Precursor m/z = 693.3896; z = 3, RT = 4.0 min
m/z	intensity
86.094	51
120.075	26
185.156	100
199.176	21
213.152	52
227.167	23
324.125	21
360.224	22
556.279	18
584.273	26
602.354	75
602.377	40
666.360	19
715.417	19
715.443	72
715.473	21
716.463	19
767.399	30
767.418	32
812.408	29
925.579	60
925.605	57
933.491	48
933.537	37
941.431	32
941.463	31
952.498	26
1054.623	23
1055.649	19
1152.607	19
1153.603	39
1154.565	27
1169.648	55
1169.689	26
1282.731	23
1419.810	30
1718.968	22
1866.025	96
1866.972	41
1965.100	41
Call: IVFLGEHLDEPIISNLIR
P(correct): 99%
Other possibilities: none
Modified residues: none; Elemental formula: C96H156N24O27; Calculated monoisotopic mass: 2077.1572 Da; Precursor error: -4.9 ppm; Share of listed intensity explained: 46%; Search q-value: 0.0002; Observed mass: 2077.147 Da
Fragment assignments:
immonium L/I 86.09
b3 360.22
y5 602.35
y6 715.44
y8 925.58
y16++ 933.49
y9 1054.62
y10-NH3 1152.61
b10 1153.60
y10 1169.65
y11 1282.73
y12 1419.81
y15 1718.97
y16 1866.03
y17 1965.10

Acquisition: Recorded for this sample: organism: Helicobacter pylori. Proteins were cut into peptides with trypsin.